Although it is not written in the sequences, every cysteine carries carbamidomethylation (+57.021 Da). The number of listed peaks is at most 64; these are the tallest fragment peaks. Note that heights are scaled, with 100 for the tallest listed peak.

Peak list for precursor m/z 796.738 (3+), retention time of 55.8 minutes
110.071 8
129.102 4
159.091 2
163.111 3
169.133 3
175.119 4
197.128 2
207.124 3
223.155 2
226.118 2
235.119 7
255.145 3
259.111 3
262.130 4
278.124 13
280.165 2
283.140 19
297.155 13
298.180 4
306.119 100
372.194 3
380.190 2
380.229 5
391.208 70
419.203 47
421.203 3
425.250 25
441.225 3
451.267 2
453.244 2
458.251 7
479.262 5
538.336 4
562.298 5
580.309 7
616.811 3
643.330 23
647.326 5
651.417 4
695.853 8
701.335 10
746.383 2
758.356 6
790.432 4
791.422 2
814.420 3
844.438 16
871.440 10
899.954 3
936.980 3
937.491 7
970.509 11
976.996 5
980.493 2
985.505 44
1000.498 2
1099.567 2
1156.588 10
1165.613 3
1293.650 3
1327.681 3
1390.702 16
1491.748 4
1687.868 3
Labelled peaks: y1 +R (175.119); y3 +PW (458.251); y5 +GQ (643.330); y6 +D (758.356); y7 +L (871.440); y8 +V (970.509); y9 +W (1156.588); y10 +H (1293.650); y10²⁺ (647.326); y11 +P (1390.702); y11²⁺ (695.853); y12 +T (1491.748); y12²⁺ (746.383); y14 +PV (1687.868); y14²⁺ (844.438); y16²⁺ +GQ (936.980); y17²⁺ +P (985.505); b3 +(pyro)-QGH (306.119); b4 +I (419.203); b7 +PGQ (701.335); b12²⁺ (616.811); y3-NH3 (441.225); y15-NH3²⁺ (899.954); y17-NH3²⁺ (976.996); b10-H2O (980.493); a3 (278.124); a4 (391.208); internal PV-CO (169.133); internal PV (197.128); internal PH-CO (207.124); internal QP (226.118); internal PH (235.119); internal PGQ (283.140); internal PGQP (380.190); internal PGQPV (479.262); internal PGQPVT (580.309); imm H (110.071); imm W (159.091)
Likeliest peptide: (pyro)-QGHIPGQPVTPHWVLDGQPWR - 99%
Modified residues: cyclisation to pyroglutamate on the N-terminus; Bond coverage: 14 of 20; Source protein: Disintegrin and metalloproteinase domain-containing protein 33 (ADAM33, Q9BZ11); Residues: 32-52; Organism: Homo sapiens; Precursor neutral mass: 2387.192 Da; Residues the ladder does not order: Q1-H3, G6-Q7, P8-V9, G17-Q18, P19-W20

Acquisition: Species: Homo sapiens. For these spectra the fragmentation method was HCD.